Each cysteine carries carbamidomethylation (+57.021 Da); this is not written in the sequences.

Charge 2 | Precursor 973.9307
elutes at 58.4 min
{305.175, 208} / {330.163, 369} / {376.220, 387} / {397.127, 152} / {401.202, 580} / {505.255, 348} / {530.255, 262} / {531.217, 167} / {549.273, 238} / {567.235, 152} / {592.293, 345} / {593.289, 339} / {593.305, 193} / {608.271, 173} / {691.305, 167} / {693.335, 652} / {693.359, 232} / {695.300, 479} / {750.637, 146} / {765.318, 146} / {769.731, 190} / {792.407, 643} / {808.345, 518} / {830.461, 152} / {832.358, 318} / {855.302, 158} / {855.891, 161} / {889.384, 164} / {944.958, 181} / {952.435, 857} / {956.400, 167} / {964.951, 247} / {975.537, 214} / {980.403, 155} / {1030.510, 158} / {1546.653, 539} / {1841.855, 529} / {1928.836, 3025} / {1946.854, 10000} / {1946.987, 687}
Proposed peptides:
1. ATLDFM[Oxidation]NWCVTSEAGTK [0.99]
Modified residues: oxidation on M6
Molecular formula: C83H127N21O29S2
Theoretical neutral mass: 1945.8550 Da
Explained intensity: 64%
Termini: one end was not made by the enzyme
Order taken from the database: A1-D4, F5-M6, N7-W8, G15-K17
Interpreted peaks: 305.175 (y3+ +GTK) | 376.220 (y4+ +A) | 505.255 (y5+ +E) | 592.293 (y6+ +S) | 693.335 (y7+ +T) | 792.407 (y8+ +V) | 952.435 (y9+ +C) | 1546.653 (y13+) | 401.202 (b4+) | 695.300 (b6+ +FM[Oxidation]) | 691.305 (y12-H2O++) | 765.318 (y13-NH3++) | 530.255 (b5-H2O+) | 1946.854 (parent+) | 330.163 (TLD internal)

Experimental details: The digesting enzyme was trypsin.